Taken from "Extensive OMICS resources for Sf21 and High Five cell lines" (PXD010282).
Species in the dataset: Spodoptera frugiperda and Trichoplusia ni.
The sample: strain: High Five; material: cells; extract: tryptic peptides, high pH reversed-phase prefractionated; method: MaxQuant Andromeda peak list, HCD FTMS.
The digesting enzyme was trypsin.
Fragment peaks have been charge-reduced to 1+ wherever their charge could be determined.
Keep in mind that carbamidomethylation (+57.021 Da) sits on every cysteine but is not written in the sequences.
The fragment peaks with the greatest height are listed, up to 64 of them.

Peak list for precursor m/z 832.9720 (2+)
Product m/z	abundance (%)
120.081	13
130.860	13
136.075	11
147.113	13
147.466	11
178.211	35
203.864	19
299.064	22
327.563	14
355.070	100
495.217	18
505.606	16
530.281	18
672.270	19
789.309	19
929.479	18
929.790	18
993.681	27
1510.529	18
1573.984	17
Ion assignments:
y_1 147.113
y_9 993.681
b_6 672.270
Imm-F 120.081
Peptide call: DFTGNHPLLLSPLLK
Reliability: tentative, 60%
Close rivals: something unlisted, tentative, 40%